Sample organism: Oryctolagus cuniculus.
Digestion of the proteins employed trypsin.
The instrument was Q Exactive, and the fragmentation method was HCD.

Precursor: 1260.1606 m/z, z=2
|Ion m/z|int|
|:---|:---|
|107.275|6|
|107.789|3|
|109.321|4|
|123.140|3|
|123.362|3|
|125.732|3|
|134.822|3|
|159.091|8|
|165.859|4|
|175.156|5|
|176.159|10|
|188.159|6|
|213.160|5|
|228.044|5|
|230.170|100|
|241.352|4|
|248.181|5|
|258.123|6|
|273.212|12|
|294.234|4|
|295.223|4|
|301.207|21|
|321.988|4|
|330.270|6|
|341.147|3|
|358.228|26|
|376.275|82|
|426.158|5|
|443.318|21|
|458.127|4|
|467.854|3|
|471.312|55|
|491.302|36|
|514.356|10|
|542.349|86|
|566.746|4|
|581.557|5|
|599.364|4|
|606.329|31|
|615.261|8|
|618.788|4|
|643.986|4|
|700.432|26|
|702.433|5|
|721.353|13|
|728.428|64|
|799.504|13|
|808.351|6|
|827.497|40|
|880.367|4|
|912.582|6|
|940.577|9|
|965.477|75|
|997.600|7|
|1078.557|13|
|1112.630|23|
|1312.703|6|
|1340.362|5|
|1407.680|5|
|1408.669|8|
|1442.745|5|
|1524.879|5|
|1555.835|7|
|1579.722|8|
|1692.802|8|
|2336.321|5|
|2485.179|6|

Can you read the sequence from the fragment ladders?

The precursor ion at m/z 1260.1606 carries charge 2+, so its neutral mass is 2518.307 Da.

In the y series, reading runs from the C-terminus and begins at water plus a proton (19.018):
y1 376.275: +357.257 = K(+229.16)
y2 491.302: +115.027 = D
y3 606.329: +115.027 = D
y4 721.353: +115.024 = D
y6 965.477: +244.124 = a gap that fits F + P, or L/I + M (order open)
y7 1078.557: +113.080 = L/I
y? 1407.680: +329.123 = unidentified residues
y? 1579.722: +172.042 = a gap that fits D + G (order open)
y? 1692.802: +113.080 = L/I
Gap between the last y ion and the whole peptide (MH+): 826.51 = unidentified residues

Reading from the N-terminal end, the b series starts at a proton (1.007):
b1 301.207: +300.200 = A with the terminal +229.16
b2 358.228: +57.021 = G
b3 471.312: +113.084 = L/I
b4 542.349: +71.037 = A
b5 728.428: +186.079 = W
b6 827.497: +99.069 = V
b7 940.577: +113.080 = L/I
b8 997.600: +57.023 = G
b9 1112.630: +115.030 = D
b11 1312.703: +200.073 = a gap that fits A + E (order open)

Given the precursor mass, the b ion at 1312.703 and the y ion at 1078.557 break bonds that are 129.06 apart: E

Combined: (+229.16)-AGLAWVLGD<gap 200.073>EL<gap 244.124>DDDK(+229.16). These steps give only the mass of each gap. I and L are not distinguished.

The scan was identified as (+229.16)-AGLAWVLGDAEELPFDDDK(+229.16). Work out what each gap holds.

AE accounts for the 200.073 gap (calc. 200.080).
PF accounts for the 244.124 gap (calc. 244.121).
Calculated mass 2518.300 Da; observed 2518.307 Da.

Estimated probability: 0.99
Ions assigned: 376.28 = y1, 491.30 = y2, 606.33 = y3, 721.35 = y4, 965.48 = y6, 1078.56 = y7, 1407.68 = y10, 1579.72 = y12, 1692.80 = y13, 301.21 = b1, 358.23 = b2, 471.31 = b3, 542.35 = b4, 728.43 = b5, 827.50 = b6, 940.58 = b7, 997.60 = b8, 1112.63 = b9, 1312.70 = b11, 273.21 = a1, 443.32 = a3, 514.36 = a4, 700.43 = a5, 799.50 = a6, 912.58 = a7, 213.16 = internal-VL, 258.12 = internal-AW, 159.09 = imm(W), 230.17 = tag ion